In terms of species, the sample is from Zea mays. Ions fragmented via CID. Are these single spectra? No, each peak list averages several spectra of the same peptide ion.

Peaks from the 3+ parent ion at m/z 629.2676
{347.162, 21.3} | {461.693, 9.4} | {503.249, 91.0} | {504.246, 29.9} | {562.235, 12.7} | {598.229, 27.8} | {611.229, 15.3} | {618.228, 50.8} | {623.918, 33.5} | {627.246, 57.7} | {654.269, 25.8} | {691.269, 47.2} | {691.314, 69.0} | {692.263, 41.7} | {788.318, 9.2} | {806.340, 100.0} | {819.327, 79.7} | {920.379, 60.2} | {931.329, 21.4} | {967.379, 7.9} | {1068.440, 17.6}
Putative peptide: AHHESEQFNDGMGVN[+0.9840]GR
Confidence: almost certain, 99%
Other contenders: none in contention
Modified residues: deamidation on N15; Molecular formula: C76H112N26O29S; Monoisotopic mass: 1884.7809 Da; Bonds covered: 8 of 16
Matched peaks: y8 (806.34) | y5 (503.25) | b7 (819.33) | y7 (691.31) | y9 (920.38) | b11-NH3++ (618.23) | b6 (691.27) | b12++ (692.26) | y5 iso1 (504.25) | b10++ (598.23) | y12-NH3++ (654.27) | y3 (347.16) | b5 (562.24) | y8-H2O (788.32)